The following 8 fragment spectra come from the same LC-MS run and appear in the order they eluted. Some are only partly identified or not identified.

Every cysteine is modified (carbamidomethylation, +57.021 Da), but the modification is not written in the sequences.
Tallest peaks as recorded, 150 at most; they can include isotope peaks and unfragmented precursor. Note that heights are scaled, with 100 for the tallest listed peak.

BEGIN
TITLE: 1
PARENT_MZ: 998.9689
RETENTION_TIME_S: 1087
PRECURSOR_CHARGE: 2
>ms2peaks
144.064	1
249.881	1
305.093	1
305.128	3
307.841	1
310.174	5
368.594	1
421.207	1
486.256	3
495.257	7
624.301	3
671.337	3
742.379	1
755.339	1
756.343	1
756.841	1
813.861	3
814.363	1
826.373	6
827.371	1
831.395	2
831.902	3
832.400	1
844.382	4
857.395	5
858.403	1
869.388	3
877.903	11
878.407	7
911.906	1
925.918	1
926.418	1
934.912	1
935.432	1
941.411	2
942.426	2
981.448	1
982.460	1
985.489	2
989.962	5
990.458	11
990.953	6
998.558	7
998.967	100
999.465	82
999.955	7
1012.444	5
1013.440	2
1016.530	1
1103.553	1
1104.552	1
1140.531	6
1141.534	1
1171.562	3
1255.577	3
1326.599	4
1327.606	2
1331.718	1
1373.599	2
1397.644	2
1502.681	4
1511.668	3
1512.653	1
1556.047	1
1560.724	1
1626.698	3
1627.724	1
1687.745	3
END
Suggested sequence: LEKDNAADKADAMEGQYK 0.99
Modified residues: none
Elemental formula: C83H133N23O32S
Matched intensity: 88%
Organism: Psylliodes chrysocephalus
Observed mass: 1995.923 Da
Stretches of unproven order: L1-E2, G15-Q16
Matched peaks: y2 at 310.174, y3-NH3 at 421.207, b4 at 486.256, y4 at 495.257, y5 at 624.301, b6 at 671.337, b7 at 742.379, y6 at 755.339, y6 isotope at 756.343, y15++ at 813.861, y15++ isotope at 814.363, y7 at 826.373, y7 isotope at 827.371, b16++ at 844.382, b8 at 857.395, b8 isotope at 858.403, y16-NH3++ at 869.388, y16++ at 877.903, y16++ isotope at 878.407, b17++ at 925.918, b17++ isotope at 926.418, y8 at 941.411, b9 at 985.489, parent-H2O++ at 989.962, parent-NH3++ at 990.458, parent-NH3++ isotope at 990.953, parent++ at 998.967, parent++ isotope at 999.465, y9 at 1012.444, y9 isotope at 1013.440, y10 at 1140.531, y10 isotope at 1141.534, b11 at 1171.562, y11 at 1255.577, y12 at 1326.599, y12 isotope at 1327.606, y13 at 1397.644, b14 at 1502.681, y14 at 1511.668, y15 at 1626.698, b16 at 1687.745

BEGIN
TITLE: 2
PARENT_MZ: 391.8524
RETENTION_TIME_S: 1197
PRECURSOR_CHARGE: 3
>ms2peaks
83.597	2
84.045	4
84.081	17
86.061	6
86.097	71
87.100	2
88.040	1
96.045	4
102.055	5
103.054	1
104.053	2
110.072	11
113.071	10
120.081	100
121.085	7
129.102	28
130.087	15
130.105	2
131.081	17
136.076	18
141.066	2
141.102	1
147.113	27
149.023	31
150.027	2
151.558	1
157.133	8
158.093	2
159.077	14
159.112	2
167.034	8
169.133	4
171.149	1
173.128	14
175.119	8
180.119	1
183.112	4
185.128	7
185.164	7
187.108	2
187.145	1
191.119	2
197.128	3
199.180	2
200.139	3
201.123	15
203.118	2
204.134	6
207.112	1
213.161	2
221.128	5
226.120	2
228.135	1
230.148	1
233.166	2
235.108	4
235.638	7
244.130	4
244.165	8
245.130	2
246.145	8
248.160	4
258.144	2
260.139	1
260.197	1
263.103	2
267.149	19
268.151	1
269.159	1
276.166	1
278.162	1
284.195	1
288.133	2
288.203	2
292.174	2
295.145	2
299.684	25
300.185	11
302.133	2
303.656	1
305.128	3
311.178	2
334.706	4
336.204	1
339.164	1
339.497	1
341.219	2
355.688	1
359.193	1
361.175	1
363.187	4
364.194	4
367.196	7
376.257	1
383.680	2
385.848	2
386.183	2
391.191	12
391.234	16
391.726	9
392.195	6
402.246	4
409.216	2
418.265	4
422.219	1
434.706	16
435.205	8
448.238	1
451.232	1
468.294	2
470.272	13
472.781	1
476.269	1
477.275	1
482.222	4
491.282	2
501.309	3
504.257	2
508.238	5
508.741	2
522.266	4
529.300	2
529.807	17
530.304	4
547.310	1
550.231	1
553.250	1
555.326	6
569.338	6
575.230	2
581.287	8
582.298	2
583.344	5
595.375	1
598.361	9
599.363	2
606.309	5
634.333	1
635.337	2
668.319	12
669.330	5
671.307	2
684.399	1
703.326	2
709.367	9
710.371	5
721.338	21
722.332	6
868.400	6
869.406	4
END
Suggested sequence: GTFFDDDKTK 0.98
Modified residues: none
Elemental formula: C52H76N12O19
Matched intensity: 35%
Organism: Psylliodes chrysocephalus
Observed mass: 1172.535 Da
Stretches of unproven order: G1-T2
Matched peaks: K-NH3 immonium at 84.081, D immonium at 88.040, F immonium at 120.081, F immonium isotope at 121.085, y1-H2O at 129.102, y1-NH3 at 130.087, y1-H2O isotope at 130.105, a2 at 131.081, b2-H2O at 141.066, y1 at 147.113, b2 at 159.077, y3-NH3++ at 180.119, y2-H2O at 230.148, y4++ at 246.145, y2 at 248.160, b3-H2O at 288.133, y5-NH3++ at 295.145, y5++ at 303.656, y8+++ at 339.164, y8+++ isotope at 339.497, y6++ at 361.175, y3 at 376.257, parent-H2O+++ at 385.848, parent-H2O+++ isotope at 386.183, y7++ at 434.706, y7++ isotope at 435.205, y4 at 491.282, y8++ at 508.238, y8++ isotope at 508.741, b5-H2O at 550.231, y5 at 606.309, y6-H2O at 703.326, y6 at 721.338, y7 at 868.400, y7 isotope at 869.406

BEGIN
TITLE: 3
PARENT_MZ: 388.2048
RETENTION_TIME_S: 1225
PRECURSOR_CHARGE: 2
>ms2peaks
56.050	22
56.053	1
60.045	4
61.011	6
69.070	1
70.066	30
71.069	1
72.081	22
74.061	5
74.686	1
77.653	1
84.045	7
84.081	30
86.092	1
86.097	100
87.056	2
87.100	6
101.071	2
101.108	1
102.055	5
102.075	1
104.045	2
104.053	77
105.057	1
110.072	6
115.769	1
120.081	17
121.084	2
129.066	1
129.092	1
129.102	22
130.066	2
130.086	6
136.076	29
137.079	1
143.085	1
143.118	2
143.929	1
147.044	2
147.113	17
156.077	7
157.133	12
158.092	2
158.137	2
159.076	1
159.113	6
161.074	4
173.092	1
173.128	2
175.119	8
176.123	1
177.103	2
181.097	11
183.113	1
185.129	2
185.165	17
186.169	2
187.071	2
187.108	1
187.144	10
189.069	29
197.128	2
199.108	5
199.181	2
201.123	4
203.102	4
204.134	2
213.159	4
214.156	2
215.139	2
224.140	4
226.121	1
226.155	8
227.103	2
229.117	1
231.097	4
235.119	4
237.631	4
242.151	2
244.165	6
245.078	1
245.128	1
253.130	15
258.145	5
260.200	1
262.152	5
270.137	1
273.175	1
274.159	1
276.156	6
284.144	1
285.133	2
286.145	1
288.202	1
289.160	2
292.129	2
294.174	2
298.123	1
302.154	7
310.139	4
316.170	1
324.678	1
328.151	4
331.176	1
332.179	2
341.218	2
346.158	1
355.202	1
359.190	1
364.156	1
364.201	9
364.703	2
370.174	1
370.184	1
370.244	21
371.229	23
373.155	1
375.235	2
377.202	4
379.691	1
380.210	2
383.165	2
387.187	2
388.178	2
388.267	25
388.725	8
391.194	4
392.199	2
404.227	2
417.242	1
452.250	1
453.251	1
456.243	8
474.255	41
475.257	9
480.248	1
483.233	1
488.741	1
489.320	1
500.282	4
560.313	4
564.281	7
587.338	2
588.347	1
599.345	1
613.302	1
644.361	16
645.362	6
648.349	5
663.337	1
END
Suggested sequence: MGLPTEK 0.99
Modified residues: none
Elemental formula: C33H58N8O11S
Matched intensity: 52%
Organism: Psylliodes chrysocephalus
Observed mass: 774.395 Da
Stretches of unproven order: none
Matched peaks: P immonium at 70.066, P immonium isotope at 71.069, T immonium at 74.061, E-H2O immonium at 84.045, K-NH3 immonium at 84.081, L/I immonium at 86.097, L/I immonium isotope at 87.100, K immonium at 101.108, E immonium at 102.055, M immonium at 104.053, M immonium isotope at 105.057, y1-H2O at 129.102, y1-NH3 at 130.086, y1 at 147.113, a2 at 161.074, internal PT-H2O at 181.097, b2 at 189.069, internal PT at 199.108, internal TE-CO at 203.102, y4-NH3++ at 229.117, internal TE at 231.097, y4++ at 237.631, y2-H2O at 258.145, a3 at 274.159, y2 at 276.156, b3-H2O at 284.144, y5++ at 294.174, b3 at 302.154, internal PTE-H2O at 310.139, internal PTE at 328.151, y3-H2O at 359.190, y3 at 377.202, parent-NH3++ at 379.691, y4-H2O at 456.243, y4 at 474.255, y4 isotope at 475.257, y5 at 587.338, y5 isotope at 588.347, y6 at 644.361, y6 isotope at 645.362

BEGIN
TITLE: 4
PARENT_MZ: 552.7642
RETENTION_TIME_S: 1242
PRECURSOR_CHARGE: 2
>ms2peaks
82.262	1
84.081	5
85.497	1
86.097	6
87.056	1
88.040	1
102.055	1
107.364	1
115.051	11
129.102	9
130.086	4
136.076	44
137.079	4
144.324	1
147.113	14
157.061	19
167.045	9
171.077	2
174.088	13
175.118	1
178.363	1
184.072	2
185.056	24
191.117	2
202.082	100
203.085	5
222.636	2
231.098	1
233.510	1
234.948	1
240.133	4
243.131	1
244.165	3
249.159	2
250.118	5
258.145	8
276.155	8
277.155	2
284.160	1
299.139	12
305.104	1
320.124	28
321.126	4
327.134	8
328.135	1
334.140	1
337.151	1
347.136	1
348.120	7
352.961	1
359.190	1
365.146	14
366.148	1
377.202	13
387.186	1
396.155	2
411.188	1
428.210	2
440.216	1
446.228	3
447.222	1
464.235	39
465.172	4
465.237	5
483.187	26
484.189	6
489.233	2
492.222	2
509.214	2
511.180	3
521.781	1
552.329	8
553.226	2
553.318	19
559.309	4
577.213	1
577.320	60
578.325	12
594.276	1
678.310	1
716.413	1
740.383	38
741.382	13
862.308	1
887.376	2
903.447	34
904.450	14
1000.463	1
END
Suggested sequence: SNYYLSTEK 0.99
Modified residues: none
Elemental formula: C49H73N11O18
Matched intensity: 74%
Organism: Psylliodes chrysocephalus
Observed mass: 1103.514 Da
Stretches of unproven order: S1-N2
Matched peaks: K-NH3 immonium at 84.081, L/I immonium at 86.097, N immonium at 87.056, E immonium at 102.055, y1-H2O at 129.102, y1-NH3 at 130.086, Y immonium at 136.076, Y immonium isotope at 137.079, y1 at 147.113, a2 at 174.088, b2-H2O at 184.072, b2-NH3 at 185.056, b2 at 202.082, b2 isotope at 203.085, internal TE at 231.098, internal YL-CO at 249.159, y2-H2O at 258.145, y2 at 276.155, internal YL at 277.155, internal YY-CO at 299.139, internal YY at 327.134, internal YY isotope at 328.135, a3 at 337.151, b3-H2O at 347.136, b3-NH3 at 348.120, y3-H2O at 359.190, b3 at 365.146, b3 isotope at 366.148, y3 at 377.202, internal YYL at 440.216, y4-H2O at 446.228, y4 at 464.235, internal YLST at 465.237, b4-NH3 at 511.180, y5-H2O at 559.309, y5 at 577.320, y5 isotope at 578.325, y6 at 740.383, y6 isotope at 741.382, y7 at 903.447, y7 isotope at 904.450, y8-NH3 at 1000.463

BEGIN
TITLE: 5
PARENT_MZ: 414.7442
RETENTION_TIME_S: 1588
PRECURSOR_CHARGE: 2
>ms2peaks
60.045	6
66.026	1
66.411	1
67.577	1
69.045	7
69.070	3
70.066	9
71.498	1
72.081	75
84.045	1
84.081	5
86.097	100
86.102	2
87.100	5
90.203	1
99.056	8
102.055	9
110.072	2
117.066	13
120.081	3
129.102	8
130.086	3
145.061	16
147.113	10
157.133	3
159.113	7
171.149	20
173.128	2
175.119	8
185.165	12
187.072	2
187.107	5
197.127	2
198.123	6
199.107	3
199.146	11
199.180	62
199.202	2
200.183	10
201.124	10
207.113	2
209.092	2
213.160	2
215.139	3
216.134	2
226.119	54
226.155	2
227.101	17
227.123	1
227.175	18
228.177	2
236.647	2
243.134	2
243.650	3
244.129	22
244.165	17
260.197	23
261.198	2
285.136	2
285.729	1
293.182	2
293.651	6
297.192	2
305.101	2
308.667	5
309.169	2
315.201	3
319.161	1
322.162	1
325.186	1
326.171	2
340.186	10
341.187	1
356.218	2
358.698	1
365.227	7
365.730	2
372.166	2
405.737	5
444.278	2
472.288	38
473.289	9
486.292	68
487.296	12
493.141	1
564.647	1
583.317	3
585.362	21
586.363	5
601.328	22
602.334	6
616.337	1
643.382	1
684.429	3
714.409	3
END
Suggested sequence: KDVPELK 0.70
Observed mass: 827.474 Da
Matched peaks: P immonium at 70.066, V immonium at 72.081, E-H2O immonium at 84.045, K-NH3 immonium at 84.081, L/I immonium at 86.097, L/I immonium isotope at 87.100, E immonium at 102.055, y1-H2O at 129.102, y1-NH3 at 130.086, y1 at 147.113, internal VP at 197.127, internal EL-CO at 215.139, a2 at 216.134, b2-H2O at 226.119, b2-NH3 at 227.101, b2-H2O isotope at 227.123, internal EL at 243.134, y4++ at 243.650, b2 at 244.129, y2 at 260.197, y2 isotope at 261.198, y5++ at 293.182, a3 at 315.201, b3-H2O at 325.186, b3-NH3 at 326.171, internal PEL at 340.186, internal PEL isotope at 341.187, parent-H2O++ at 405.737, y4 at 486.292, y4 isotope at 487.296, y5 at 585.362, y5 isotope at 586.363

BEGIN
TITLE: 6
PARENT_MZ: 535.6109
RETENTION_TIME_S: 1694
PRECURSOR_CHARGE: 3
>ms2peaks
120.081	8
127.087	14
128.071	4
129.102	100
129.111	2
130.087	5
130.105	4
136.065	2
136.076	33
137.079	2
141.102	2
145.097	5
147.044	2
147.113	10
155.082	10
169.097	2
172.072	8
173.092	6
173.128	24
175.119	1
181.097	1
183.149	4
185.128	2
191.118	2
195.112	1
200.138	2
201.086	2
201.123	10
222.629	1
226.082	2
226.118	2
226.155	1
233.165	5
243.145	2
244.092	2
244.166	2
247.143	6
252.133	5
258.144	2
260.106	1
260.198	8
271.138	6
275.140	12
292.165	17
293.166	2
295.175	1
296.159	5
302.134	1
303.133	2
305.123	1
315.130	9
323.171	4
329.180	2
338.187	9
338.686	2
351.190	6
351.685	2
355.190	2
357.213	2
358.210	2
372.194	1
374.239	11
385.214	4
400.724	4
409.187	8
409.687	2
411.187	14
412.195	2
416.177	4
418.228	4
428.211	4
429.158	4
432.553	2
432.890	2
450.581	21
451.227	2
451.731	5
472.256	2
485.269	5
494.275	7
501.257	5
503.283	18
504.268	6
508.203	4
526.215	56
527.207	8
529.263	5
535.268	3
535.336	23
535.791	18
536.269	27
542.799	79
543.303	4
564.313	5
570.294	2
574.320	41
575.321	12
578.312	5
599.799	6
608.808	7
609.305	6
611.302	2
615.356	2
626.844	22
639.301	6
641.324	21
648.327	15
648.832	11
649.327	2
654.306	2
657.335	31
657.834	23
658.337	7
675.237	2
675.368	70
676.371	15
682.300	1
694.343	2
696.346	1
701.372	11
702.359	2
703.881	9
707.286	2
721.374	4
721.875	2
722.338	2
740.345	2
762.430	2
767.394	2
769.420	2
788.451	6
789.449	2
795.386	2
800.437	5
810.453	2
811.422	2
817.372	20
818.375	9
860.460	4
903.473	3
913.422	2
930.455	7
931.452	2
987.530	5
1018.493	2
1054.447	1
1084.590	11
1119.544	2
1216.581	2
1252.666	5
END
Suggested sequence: YKPPTDDLTAENLK 0.99
Modified residues: none
Elemental formula: C71H113N17O25
Matched intensity: 55%
Organism: Psylliodes chrysocephalus
Observed mass: 1603.811 Da
Stretches of unproven order: none
Matched peaks: y1-H2O at 129.102, y1-NH3 at 130.087, y1-H2O isotope at 130.105, Y immonium at 136.076, Y immonium isotope at 137.079, y1 at 147.113, b3++ at 195.112, y2 at 260.198, b2-NH3 at 275.140, b2 at 292.165, b2 isotope at 293.166, internal PPT at 296.159, internal TAE at 302.134, internal AEN at 315.130, y6-H2O++ at 329.180, y6++ at 338.187, y6++ isotope at 338.686, y3-NH3 at 357.213, b3-NH3 at 372.194, y3 at 374.239, b7++ at 409.187, b7++ isotope at 409.687, internal PPTD at 411.187, internal PPTD isotope at 412.195, internal TAEN at 416.177, internal AENL at 428.211, internal PTDD at 429.158, y4-H2O at 485.269, y4 at 503.283, internal PPTDD at 526.215, b5-NH3 at 570.294, y5 at 574.320, y5 isotope at 575.321, y11-H2O++ at 599.799, y11++ at 608.808, y11++ isotope at 609.305, internal PPTDDL at 639.301, y12-H2O++ at 648.327, y12-H2O++ isotope at 648.832, y12++ at 657.335, y12++ isotope at 657.834, y12++ 2nd isotope at 658.337, y6 at 675.368, y6 isotope at 676.371, y13++ at 721.374, y13++ isotope at 721.875, y7 at 788.451, y7 isotope at 789.449, b7 at 817.372, b7 isotope at 818.375, y8 at 903.473, b8-NH3 at 913.422, b8 at 930.455, b8 isotope at 931.452, y9 at 1018.493, y10 at 1119.544
Probable co-eluting peptide: SLGPPAPPQFSQKPR (3+, m/z 536.30): y1 at 175.119, b2 at 201.123, b3 at 258.144, y5 at 615.356, y6 at 762.430, y9 at 1084.590

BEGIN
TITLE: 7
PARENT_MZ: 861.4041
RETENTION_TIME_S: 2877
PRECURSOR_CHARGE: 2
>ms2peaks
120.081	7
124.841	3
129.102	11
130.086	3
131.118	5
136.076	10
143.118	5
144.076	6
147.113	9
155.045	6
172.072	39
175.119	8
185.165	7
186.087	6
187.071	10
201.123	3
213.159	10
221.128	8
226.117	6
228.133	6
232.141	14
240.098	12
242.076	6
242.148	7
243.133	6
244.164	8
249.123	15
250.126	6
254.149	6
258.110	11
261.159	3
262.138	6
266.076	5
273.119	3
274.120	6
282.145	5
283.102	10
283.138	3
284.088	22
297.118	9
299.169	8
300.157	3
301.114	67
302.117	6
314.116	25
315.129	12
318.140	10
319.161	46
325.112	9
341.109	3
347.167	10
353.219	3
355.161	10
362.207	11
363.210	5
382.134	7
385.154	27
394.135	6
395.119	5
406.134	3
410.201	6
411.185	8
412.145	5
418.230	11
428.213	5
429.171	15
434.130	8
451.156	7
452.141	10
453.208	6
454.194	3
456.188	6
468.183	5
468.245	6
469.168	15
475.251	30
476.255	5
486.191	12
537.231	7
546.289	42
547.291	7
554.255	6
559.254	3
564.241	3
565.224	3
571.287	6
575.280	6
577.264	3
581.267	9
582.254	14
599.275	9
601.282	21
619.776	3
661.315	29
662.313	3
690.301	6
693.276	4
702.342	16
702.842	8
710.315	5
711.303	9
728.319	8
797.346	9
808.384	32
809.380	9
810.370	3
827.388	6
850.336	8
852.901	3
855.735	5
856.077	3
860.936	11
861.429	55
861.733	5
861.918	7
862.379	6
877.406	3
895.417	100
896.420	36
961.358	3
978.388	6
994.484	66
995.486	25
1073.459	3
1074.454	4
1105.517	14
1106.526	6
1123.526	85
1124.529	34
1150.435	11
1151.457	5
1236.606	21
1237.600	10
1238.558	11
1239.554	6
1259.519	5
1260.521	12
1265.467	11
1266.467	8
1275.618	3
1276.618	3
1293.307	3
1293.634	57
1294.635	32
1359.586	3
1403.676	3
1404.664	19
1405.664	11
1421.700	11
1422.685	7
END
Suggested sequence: NGEQGLEVSFDAGVGDK 0.99
Modified residues: none
Elemental formula: C72H112N20O29
Matched intensity: 66%
Organism: Psylliodes chrysocephalus
Observed mass: 1720.794 Da
Stretches of unproven order: N1-G2
Matched peaks: F immonium at 120.081, y1-H2O at 129.102, y1-NH3 at 130.086, a2 at 144.076, y1 at 147.113, b2-NH3 at 155.045, b2 at 172.072, internal QG at 186.087, internal GE at 187.071, internal AGV at 228.133, internal EQ-H2O at 240.098, internal LE at 243.133, internal EQ at 258.110, y2 at 262.138, a3 at 273.119, internal GLE-H2O at 282.145, b3-H2O at 283.102, b3-NH3 at 284.088, internal GEQ-H2O at 297.118, internal QGL at 299.169, internal GLE at 300.157, b3 at 301.114, b3 isotope at 302.117, internal GEQ at 315.129, y3 at 319.161, b4-NH3 at 412.145, y4 at 418.230, internal EQGL at 428.213, b4 at 429.171, b5-H2O at 468.183, b5-NH3 at 469.168, y5 at 475.251, y5 isotope at 476.255, b5 at 486.191, y6 at 546.289, y6 isotope at 547.291, a6 at 571.287, b6-H2O at 581.267, b6-NH3 at 582.254, b6 at 599.275, y7 at 661.315, y7 isotope at 662.313, y14-H2O++ at 702.342, y14-H2O++ isotope at 702.842, b7-H2O at 710.315, b7 at 728.319, y8 at 808.384, y8 isotope at 809.380, b8-NH3 at 810.370, b8 at 827.388, y9-H2O at 877.406, y9 at 895.417, y9 isotope at 896.420, y10 at 994.484, y10 isotope at 995.486, y11-H2O at 1105.517, y11-H2O isotope at 1106.526, y11 at 1123.526, y11 isotope at 1124.529, y12 at 1236.606, y12 isotope at 1237.600, y13-H2O at 1275.618, y13-H2O isotope at 1276.618, y13 at 1293.634, y13 isotope at 1294.635, y14-H2O at 1403.676, y14-NH3 at 1404.664, y14-NH3 isotope at 1405.664, y14 at 1421.700

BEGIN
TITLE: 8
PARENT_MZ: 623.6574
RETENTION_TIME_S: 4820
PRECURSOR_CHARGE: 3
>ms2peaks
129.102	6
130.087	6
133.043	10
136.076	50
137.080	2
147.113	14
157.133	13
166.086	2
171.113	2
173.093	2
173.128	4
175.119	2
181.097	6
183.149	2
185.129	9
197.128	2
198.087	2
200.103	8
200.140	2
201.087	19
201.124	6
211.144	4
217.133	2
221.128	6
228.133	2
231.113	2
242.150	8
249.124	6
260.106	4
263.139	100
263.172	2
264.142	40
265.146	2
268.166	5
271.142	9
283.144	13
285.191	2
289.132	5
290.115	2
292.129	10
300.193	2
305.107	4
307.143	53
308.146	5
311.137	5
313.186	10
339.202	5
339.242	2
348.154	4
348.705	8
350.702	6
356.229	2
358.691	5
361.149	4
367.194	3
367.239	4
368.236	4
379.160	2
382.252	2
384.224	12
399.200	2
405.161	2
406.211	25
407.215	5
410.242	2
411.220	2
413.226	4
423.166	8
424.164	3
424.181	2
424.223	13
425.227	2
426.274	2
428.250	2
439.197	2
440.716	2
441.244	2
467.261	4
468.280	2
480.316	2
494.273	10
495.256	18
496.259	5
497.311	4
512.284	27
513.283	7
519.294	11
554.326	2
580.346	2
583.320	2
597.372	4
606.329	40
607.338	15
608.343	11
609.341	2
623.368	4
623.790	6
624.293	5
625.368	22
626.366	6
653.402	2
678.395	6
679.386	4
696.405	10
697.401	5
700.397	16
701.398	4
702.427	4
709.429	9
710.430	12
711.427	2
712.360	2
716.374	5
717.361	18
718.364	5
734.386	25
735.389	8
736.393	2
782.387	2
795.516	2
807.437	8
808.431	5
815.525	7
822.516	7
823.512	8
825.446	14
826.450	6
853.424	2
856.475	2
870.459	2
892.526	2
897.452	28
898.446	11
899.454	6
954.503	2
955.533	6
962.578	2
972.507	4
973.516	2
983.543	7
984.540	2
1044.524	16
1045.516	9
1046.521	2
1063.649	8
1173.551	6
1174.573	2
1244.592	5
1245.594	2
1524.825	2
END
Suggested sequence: QAALGAIAEFYQSLVCK 0.99
Modified residues: only the fixed ones
Elemental formula: C84H133N21O25S
Matched intensity: 62%
Organism: Psylliodes chrysocephalus
Observed mass: 1867.950 Da
Stretches of unproven order: Q1-A2
Matched peaks: y1-H2O at 129.102, y1-NH3 at 130.087, C(cam) immonium at 133.043, Y immonium at 136.076, Y immonium isotope at 137.080, y1 at 147.113, internal AL-CO at 157.133, internal LG at 171.113, internal AE-CO at 173.093, internal SL-CO at 173.128, internal AL at 185.129, b2 at 200.103, internal AE at 201.087, internal SL at 201.124, internal ALG at 242.150, internal VC at 260.106, b3 at 271.142, internal FY-CO at 283.144, y2-H2O at 289.132, y2-NH3 at 290.115, internal YQ at 292.129, internal SLV at 300.193, y2 at 307.143, y2 isotope at 308.146, internal FY at 311.137, internal AALG at 313.186, internal AEF at 348.154, a4 at 356.229, y6-H2O++ at 358.691, internal YQS-H2O at 361.149, b4-NH3 at 367.194, internal YQS at 379.160, b4 at 384.224, y3 at 406.211, y3 isotope at 407.215, b5-NH3 at 424.223, b5-NH3 isotope at 425.227, internal QSLV at 428.250, internal FYQ at 439.197, y7-NH3++ at 440.716, b5 at 441.244, b6-H2O at 494.273, b6-NH3 at 495.256, b6-NH3 isotope at 496.259, b6 at 512.284, b6 isotope at 513.283, y4 at 519.294, a7 at 597.372, y5 at 606.329, y5 isotope at 607.338, y5 2nd isotope at 608.343, y5 3rd isotope at 609.341, b7 at 625.368, b7 isotope at 626.366, b8-H2O at 678.395, b8-NH3 at 679.386, b8 at 696.405, y6-H2O at 716.374, y6-NH3 at 717.361, y6-NH3 isotope at 718.364, y6 at 734.386, y6 isotope at 735.389, y6 2nd isotope at 736.393, b9-H2O at 807.437, b9 at 825.446, b9 isotope at 826.450, y7 at 897.452, b10-H2O at 954.503, b10 at 972.507, b10 isotope at 973.516, y8 at 1044.524, y9 at 1173.551, y10 at 1244.592, y10 isotope at 1245.594

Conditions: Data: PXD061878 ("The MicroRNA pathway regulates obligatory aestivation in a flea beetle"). The sample comes from Psylliodes chrysocephalus. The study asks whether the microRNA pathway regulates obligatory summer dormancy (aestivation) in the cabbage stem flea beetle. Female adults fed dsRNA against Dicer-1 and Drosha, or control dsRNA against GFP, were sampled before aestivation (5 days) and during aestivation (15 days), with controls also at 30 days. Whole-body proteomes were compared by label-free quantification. Sample details: material: whole body, adult females (pool of 4). Proteins were proteolysed with trypsin. Spectra from Q Exactive, fragmentation method HCD.